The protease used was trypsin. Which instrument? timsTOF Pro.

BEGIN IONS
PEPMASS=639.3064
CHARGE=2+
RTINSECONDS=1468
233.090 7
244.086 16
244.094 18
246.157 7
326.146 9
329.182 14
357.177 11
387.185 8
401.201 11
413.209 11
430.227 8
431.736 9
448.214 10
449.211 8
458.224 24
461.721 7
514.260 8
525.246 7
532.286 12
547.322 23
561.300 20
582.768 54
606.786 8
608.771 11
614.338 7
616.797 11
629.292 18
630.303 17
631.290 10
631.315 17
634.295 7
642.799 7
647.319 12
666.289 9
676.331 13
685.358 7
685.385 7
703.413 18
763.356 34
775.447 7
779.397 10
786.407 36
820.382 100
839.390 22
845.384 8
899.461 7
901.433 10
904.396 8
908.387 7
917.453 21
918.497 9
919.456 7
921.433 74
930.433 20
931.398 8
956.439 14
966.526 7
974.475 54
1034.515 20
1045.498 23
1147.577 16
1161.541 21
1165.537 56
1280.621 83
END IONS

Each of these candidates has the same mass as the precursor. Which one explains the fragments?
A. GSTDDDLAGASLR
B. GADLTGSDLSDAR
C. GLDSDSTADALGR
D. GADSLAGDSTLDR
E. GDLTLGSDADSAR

Choice B (GADLTGSDLSDAR). Matches among the b and y ions: 1 for A, 11 for B, 0 for C, 3 for D and 3 for E.

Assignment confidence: 90%
Fragment annotation: y8 (820.382) | y9 (921.433) | y7 (763.356) | b5 (458.224) | y10 (1034.515) | y5 (561.300) | b3 (244.094) | precursor-H2O²⁺ (630.303) | a4 (329.182) | y6 (676.331) | b4 (357.177) | int ADLT (401.201) | y4 (448.214) | int DLTG (387.185) | y9-NH3 (904.396) | y2 (246.157)